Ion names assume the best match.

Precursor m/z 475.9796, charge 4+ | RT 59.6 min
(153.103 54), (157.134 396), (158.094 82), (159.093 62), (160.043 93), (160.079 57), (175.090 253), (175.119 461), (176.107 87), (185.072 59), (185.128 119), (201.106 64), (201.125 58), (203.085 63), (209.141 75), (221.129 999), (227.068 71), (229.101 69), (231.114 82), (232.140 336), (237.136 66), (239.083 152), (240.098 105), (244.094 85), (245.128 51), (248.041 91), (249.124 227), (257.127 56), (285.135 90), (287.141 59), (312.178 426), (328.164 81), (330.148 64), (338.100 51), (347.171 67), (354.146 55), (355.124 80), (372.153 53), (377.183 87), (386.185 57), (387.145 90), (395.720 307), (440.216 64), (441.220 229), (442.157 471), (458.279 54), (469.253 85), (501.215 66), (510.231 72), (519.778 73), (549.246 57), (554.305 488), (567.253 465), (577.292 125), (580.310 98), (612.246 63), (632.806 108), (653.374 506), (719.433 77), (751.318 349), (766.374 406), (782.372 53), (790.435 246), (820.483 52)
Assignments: 221.129 -> a2; 653.374 -> y5; 554.305 -> y4; 175.119 -> y1; 312.178 -> y2; 395.720 -> y6(2+); 790.435 -> y6; 441.220 -> y3; 249.124 -> b2; 577.292 -> y9(2+); 632.806 -> y10-17(2+); 285.135 -> FH internal; 377.183 -> b3; 469.253 -> y7(2+); 244.094 -> QD internal; 158.094 -> y1-17; 231.114 -> b2-18; 209.141 -> HV-28 internal; 519.778 -> y8(2+); 237.136 -> HV internal; 386.185 -> TFH internal; 257.127 -> QQ internal; 372.153 -> QQD internal
Plausible peptides:
1) TFQQDQDTFHVIEHR	99%
Modifications: none | Calculated monoisotopic mass: 1899.8864 Da | Share of listed intensity explained: 49% | Bond coverage: 11 of 14 | Protein match: Tetraspanin (732926, Q1HQ39) | Precursor neutral mass: 1899.889 Da

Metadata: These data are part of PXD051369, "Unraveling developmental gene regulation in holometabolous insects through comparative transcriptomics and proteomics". The sample was prepared from Bombyx mori. Sample details: material: whole animal; time: egg, freshly laid (white); stage: egg. The proteins were cleaved with trypsin. Fragmentation by HCD; spectra measured on Orbitrap Exploris 480.